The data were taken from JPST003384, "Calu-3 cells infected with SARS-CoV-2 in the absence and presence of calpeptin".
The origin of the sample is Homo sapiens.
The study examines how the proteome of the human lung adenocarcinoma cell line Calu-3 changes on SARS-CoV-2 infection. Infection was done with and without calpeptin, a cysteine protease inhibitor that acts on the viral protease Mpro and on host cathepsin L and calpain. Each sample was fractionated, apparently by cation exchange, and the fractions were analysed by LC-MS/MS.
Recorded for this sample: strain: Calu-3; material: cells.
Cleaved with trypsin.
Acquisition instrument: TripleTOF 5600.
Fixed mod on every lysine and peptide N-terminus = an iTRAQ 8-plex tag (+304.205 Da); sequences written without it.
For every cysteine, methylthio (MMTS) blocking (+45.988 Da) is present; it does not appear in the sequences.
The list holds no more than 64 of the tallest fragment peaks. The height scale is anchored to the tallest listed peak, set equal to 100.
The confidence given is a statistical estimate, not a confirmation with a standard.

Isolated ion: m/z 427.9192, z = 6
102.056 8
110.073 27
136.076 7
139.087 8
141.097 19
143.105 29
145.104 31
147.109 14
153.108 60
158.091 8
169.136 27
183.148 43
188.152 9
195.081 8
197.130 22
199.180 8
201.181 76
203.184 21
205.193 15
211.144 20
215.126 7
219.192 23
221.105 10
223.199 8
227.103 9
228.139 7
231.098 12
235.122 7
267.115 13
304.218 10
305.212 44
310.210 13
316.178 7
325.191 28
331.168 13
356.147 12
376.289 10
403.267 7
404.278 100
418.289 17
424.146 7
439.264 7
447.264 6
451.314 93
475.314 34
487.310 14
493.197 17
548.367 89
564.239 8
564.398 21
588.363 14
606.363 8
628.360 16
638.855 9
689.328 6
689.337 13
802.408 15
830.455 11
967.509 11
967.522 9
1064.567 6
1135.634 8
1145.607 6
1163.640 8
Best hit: VAPEEHPVLLTEAPLNPK
Posterior probability: 0.99
Lower-ranked matches: none
Mods: only the fixed ones; Calculated monoisotopic mass: 2561.4678 Da; Precursor error: +1.4 ppm; Matched intensity: 39%; Backbone bonds with an ion: 9 of 17; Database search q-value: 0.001; Order taken from the database: P3-E5, L10-N16
Peak assignments: y1 at 451.314 | y2 at 548.367 | b1 at 404.278 | b2 at 475.314 | b5 at 830.455 | b6 at 967.509 | b7 at 1064.567 | b8 at 1163.640 | b9++ at 638.855 | b8-H2O at 1145.607 | a1 at 376.289 | a8 at 1135.634 | internal PVL at 310.210 | internal HPVL at 447.264 | internal PEEH at 493.197 | immonium H at 110.073 | cleaved tag at 305.212